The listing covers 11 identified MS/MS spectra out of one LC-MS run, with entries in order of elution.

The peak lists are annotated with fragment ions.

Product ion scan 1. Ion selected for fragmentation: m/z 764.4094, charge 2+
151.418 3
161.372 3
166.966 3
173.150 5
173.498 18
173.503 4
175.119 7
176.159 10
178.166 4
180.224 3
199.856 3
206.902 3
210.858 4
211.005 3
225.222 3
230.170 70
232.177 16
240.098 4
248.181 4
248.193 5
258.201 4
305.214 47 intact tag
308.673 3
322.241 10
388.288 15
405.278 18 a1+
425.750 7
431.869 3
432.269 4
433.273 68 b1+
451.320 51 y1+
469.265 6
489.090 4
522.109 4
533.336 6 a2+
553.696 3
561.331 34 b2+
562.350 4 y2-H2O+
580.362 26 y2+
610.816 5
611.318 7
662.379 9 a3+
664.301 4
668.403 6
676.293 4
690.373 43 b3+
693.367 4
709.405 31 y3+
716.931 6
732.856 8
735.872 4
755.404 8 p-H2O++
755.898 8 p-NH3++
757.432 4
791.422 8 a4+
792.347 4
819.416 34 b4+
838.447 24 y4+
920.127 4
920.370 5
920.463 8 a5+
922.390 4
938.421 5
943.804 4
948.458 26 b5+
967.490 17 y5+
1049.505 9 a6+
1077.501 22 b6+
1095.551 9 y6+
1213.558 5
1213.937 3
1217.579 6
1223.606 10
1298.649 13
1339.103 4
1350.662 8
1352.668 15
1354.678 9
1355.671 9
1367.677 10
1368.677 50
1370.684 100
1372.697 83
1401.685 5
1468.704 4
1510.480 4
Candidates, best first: {"[TMTpro]-QQEEEEK[TMTpro]": "secure, 99%"}
Mods: a TMTpro tag on the N-terminus and a TMTpro tag on K7; Elemental formula: C52[13C]14H108N12[15N]4O24; Observed mass: 1526.804 Da; Stretches of unproven order: none

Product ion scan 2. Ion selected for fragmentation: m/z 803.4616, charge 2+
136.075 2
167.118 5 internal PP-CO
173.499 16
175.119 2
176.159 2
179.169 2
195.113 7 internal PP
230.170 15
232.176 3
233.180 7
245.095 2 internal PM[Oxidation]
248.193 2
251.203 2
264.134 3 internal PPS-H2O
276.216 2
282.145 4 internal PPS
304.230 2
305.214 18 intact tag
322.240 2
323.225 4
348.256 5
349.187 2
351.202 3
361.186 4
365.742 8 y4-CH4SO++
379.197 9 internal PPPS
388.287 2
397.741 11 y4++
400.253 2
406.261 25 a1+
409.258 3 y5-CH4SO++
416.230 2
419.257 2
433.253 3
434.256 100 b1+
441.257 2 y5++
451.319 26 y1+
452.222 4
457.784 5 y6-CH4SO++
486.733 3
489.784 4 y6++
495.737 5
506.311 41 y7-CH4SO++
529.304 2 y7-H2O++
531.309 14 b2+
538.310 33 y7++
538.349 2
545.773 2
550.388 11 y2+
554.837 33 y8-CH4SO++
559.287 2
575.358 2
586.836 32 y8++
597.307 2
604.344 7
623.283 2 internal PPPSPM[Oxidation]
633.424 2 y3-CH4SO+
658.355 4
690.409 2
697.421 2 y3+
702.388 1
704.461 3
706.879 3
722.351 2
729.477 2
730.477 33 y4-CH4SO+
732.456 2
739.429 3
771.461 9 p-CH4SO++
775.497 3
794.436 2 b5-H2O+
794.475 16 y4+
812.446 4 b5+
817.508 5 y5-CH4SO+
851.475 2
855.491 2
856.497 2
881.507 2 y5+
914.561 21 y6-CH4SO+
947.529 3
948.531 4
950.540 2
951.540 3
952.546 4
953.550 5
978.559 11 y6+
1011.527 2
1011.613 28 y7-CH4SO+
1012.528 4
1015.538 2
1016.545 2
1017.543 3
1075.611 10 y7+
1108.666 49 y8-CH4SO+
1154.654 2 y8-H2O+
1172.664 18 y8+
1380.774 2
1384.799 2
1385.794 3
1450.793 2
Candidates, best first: {"[TMTpro]-EPPPSPM[Oxidation]VK[TMTpro]": "secure, 99%"}
Mods: a TMTpro tag on the N-terminus, oxidation on M7 and a TMTpro tag on K9; Elemental formula: C60[13C]14H122N12[15N]4O20S; Observed mass: 1604.909 Da; Stretches of unproven order: none

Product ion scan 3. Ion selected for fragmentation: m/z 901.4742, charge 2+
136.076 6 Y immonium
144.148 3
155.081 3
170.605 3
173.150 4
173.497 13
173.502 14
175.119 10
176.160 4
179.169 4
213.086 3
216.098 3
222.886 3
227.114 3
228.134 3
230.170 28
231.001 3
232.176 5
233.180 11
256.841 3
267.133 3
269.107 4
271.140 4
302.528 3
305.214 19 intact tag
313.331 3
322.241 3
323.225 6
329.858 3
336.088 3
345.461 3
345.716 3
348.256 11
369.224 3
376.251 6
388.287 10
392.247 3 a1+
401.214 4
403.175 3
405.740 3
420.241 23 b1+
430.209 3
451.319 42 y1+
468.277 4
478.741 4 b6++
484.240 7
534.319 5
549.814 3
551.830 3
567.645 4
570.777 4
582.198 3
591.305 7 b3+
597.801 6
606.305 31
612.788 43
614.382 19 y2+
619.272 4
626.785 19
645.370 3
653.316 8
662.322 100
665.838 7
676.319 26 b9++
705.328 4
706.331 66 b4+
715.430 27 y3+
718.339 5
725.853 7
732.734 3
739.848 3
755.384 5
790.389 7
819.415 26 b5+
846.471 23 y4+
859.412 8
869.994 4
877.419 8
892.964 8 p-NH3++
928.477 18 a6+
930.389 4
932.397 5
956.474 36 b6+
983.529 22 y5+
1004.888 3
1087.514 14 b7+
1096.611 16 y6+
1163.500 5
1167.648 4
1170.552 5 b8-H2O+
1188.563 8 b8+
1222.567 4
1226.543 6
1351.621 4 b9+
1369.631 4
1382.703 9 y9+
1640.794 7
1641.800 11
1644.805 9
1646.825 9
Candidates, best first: {"[TMTpro]-DGNDLHMTYK[TMTpro]": "secure, 99%"}
Mods: a TMTpro tag on the N-terminus and a TMTpro tag on K10; Elemental formula: C66[13C]14H126N16[15N]4O24S; Observed mass: 1800.934 Da; Stretches of unproven order: G2-N3

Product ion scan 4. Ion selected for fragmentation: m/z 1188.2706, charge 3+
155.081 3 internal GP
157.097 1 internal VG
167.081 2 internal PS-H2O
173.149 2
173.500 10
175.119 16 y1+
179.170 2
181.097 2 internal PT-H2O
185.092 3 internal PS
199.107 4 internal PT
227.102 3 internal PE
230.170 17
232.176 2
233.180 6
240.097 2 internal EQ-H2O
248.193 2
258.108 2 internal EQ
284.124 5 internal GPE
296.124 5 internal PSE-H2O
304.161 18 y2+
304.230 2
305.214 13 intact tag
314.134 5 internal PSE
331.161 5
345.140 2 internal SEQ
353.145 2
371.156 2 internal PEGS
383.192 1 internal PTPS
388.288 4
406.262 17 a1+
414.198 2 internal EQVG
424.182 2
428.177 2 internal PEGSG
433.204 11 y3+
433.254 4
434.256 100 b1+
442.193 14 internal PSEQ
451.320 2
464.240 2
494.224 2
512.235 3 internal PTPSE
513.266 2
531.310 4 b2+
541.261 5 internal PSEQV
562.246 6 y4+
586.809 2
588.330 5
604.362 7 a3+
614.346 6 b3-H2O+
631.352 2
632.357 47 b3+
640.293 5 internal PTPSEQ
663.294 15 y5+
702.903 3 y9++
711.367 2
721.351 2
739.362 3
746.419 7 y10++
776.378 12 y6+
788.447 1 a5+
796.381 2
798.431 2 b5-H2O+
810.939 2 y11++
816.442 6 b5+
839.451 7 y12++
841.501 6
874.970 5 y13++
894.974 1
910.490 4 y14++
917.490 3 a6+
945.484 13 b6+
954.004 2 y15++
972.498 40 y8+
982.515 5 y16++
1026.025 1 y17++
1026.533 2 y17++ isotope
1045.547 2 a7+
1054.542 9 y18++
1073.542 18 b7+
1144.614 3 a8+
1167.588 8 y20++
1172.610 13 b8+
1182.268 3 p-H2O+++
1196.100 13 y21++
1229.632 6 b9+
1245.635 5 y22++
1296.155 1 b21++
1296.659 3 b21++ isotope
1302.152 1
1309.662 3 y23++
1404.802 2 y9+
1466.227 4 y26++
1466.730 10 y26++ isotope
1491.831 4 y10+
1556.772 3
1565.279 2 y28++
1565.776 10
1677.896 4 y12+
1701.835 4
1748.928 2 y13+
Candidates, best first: {"[TMTpro]-EPTPSEQVGPEGSGSAAGESK[TMTpro]PVLTEEER": "secure, 99%"}
Mods: a TMTpro tag on the N-terminus and a TMTpro tag on K21; Elemental formula: C138[13C]14H246N36[15N]4O57; Observed mass: 3561.790 Da; Stretches of unproven order: P4-S5, P10-E11, P22-V23

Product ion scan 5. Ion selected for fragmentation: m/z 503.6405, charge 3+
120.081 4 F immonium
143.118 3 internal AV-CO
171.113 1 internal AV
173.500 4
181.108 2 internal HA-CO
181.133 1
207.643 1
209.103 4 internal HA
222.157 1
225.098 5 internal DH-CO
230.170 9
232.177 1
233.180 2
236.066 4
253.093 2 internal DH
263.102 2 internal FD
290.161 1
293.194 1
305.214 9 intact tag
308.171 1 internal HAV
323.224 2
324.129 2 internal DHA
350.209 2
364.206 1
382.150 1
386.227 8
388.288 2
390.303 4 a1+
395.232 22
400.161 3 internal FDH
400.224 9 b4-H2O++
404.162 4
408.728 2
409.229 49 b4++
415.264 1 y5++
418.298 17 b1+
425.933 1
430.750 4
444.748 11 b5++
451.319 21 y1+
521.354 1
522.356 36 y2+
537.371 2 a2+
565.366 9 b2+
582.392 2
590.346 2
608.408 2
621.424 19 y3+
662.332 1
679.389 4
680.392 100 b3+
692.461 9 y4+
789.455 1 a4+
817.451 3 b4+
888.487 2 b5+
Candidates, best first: {"[TMTpro]-LFDHAVAK[TMTpro]": "secure, 99%"}
Mods: a TMTpro tag on the N-terminus and a TMTpro tag on K8; Elemental formula: C58[13C]14H115N13[15N]4O17; Observed mass: 1507.900 Da; Stretches of unproven order: none

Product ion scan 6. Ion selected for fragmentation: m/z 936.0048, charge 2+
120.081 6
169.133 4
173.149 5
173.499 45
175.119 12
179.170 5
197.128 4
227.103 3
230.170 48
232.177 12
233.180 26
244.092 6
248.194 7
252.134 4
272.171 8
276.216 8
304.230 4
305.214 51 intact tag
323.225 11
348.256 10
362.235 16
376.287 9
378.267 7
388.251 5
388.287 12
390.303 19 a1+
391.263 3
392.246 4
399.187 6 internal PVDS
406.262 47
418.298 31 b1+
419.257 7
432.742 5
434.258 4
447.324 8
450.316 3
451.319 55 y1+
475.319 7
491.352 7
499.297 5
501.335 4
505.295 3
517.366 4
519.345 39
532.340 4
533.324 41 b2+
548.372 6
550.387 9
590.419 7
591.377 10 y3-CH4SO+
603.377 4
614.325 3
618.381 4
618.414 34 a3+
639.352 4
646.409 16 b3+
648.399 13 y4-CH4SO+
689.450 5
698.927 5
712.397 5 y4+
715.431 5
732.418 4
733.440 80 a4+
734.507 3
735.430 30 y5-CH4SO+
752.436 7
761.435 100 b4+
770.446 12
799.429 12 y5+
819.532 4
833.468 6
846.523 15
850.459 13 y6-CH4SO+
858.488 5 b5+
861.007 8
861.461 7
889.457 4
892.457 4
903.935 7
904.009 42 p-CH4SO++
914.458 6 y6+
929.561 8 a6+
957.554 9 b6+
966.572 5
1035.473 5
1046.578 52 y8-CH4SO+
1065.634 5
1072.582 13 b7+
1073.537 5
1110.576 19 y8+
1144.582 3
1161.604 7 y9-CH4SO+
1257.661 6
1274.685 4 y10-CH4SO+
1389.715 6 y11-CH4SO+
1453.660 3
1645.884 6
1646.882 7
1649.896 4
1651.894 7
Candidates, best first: {"[TMTpro]-LDLDPVDSGGM[Oxidation]K[TMTpro]": "secure, 99%"}
Mods: a TMTpro tag on the N-terminus, oxidation on M11 and a TMTpro tag on K12; Elemental formula: C68[13C]14H137N15[15N]4O27S; Observed mass: 1869.995 Da; Stretches of unproven order: G9-M11

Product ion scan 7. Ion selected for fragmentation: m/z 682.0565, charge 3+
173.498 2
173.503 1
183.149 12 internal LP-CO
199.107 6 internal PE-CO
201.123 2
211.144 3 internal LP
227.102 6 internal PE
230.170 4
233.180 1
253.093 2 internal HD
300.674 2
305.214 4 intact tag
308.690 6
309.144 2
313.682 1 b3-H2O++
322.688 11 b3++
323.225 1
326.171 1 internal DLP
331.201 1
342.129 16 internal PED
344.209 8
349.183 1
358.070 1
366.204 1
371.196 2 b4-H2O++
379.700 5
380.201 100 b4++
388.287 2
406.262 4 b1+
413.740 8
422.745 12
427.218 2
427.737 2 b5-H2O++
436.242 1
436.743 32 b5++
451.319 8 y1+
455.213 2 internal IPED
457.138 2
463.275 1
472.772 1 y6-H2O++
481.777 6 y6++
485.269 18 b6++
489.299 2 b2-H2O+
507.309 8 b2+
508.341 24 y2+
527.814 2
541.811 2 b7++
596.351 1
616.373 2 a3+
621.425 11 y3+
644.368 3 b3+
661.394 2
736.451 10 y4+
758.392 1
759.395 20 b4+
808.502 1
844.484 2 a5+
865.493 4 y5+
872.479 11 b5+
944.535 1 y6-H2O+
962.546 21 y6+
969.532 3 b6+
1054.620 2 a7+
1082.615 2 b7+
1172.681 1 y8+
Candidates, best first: {"[TMTpro]-TTHDLPIPEDLGK[TMTpro]": "secure, 99%"}
Mods: a TMTpro tag on the N-terminus and a TMTpro tag on K13; Elemental formula: C79[13C]14H152N18[15N]4O28; Observed mass: 2043.148 Da; Stretches of unproven order: none

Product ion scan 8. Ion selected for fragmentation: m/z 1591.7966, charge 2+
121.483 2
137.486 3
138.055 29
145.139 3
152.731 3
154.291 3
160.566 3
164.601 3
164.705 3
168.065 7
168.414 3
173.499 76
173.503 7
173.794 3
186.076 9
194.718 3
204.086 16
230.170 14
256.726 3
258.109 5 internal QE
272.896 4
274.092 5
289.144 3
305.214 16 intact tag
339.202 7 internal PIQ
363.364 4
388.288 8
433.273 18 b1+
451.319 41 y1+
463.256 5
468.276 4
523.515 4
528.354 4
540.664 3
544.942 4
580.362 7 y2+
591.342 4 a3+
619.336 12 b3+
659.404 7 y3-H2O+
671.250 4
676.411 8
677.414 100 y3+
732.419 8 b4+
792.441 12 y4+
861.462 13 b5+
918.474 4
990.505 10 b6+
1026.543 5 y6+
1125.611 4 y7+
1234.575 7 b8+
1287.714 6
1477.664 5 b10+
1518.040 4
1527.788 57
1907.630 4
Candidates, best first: {"[TMTpro]-QGELEEEDENLPIQEVSFDPEK[TMTpro]": "secure, 99%"}
Mods: a TMTpro tag on the N-terminus and a TMTpro tag on K22; Elemental formula: C126[13C]14H218N28[15N]4O51; Observed mass: 3181.579 Da; Stretches of unproven order: G2-E3, E7-D8, E9-N10, L11-E15, S17-F18

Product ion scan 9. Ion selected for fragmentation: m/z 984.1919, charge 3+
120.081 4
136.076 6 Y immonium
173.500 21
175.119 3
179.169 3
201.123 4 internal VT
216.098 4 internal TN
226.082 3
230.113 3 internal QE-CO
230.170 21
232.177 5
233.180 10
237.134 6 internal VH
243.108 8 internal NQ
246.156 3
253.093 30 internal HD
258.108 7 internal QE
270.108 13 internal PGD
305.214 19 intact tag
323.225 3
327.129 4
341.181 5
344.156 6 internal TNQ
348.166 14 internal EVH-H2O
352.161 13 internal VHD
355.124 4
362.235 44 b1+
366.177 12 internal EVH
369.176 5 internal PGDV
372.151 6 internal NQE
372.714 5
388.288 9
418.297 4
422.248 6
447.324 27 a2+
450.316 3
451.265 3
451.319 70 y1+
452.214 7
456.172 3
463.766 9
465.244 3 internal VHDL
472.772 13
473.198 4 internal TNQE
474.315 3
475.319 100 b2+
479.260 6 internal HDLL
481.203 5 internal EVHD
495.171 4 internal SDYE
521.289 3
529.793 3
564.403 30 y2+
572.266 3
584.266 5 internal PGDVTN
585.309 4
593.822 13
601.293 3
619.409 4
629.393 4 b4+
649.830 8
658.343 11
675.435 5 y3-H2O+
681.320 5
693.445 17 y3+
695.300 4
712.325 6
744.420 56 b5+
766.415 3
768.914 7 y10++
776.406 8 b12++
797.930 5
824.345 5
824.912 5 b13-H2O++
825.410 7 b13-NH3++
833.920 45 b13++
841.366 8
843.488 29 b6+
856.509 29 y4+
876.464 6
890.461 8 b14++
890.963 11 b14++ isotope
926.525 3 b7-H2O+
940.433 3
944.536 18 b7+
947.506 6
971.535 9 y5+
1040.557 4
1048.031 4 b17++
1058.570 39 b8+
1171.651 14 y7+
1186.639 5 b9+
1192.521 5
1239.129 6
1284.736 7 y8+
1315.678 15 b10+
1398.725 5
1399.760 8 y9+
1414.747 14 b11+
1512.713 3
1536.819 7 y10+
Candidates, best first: {"[TMTpro]-GLPGDVTNQEVHDLLSDYELK[TMTpro]": "secure, 99%"}
Mods: a TMTpro tag on the N-terminus and a TMTpro tag on K21; Elemental formula: C118[13C]14H210N28[15N]4O43; Observed mass: 2949.554 Da; Stretches of unproven order: P3-G4, L15-S16

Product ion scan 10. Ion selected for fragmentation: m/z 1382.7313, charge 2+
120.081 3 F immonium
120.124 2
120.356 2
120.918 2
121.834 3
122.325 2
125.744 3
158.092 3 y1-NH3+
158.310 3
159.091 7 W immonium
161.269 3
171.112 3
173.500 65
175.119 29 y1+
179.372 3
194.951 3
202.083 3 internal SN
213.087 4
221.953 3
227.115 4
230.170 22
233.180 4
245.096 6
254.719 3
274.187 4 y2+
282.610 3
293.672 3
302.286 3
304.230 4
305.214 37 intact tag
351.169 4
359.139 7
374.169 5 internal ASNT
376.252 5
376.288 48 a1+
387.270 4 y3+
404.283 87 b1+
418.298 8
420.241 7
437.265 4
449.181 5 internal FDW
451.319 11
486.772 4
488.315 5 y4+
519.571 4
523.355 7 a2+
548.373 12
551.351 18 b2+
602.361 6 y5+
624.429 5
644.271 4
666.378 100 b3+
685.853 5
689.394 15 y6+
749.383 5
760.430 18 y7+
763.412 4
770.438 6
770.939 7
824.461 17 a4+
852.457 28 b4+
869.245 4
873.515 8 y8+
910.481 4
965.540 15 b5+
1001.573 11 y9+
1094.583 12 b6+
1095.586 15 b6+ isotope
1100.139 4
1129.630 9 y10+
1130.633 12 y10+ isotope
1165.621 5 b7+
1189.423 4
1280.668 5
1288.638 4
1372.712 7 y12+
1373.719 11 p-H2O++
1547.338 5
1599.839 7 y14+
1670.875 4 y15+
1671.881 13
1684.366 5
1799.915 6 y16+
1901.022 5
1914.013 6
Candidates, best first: {"[TMTpro]-VFDWIEANLNEQQIASNTLVR": "secure, 99%"}
Mods: a TMTpro tag on the N-terminus; Elemental formula: C117[13C]7H195N31[15N]2O38; Observed mass: 2763.448 Da; Stretches of unproven order: N8-L9, N10-E11

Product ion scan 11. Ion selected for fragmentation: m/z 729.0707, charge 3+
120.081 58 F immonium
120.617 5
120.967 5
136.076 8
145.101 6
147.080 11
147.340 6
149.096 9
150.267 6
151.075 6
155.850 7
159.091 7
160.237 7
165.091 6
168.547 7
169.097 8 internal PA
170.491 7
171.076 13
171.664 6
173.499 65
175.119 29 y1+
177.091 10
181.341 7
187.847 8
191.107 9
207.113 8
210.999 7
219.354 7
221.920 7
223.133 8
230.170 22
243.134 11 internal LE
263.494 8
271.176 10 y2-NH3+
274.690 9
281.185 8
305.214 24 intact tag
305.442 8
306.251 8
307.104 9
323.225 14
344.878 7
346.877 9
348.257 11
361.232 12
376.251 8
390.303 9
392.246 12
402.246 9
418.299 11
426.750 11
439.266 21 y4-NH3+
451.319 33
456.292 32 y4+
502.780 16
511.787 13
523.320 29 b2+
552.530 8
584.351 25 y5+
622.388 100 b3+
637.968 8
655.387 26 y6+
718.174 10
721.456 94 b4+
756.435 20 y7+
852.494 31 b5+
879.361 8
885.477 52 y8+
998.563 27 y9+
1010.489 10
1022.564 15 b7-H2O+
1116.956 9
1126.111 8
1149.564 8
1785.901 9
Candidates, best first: {"[TMTpro]-FAVVMTSFLETAQPALR": "secure, 99%"}
Mods: a TMTpro tag on the N-terminus; Elemental formula: C94[13C]7H162N22[15N]2O27S; Observed mass: 2184.190 Da; Stretches of unproven order: F1-A2, T6-F8, P14-L16

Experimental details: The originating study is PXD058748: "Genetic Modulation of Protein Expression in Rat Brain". Species of origin: Rattus norvegicus. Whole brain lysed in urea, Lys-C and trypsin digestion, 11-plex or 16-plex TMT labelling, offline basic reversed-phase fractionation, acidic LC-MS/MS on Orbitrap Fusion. Experimental condition: material: whole brain. The peptides come from proteins digested with trypsin. Acquisition: HCD on Orbitrap Fusion.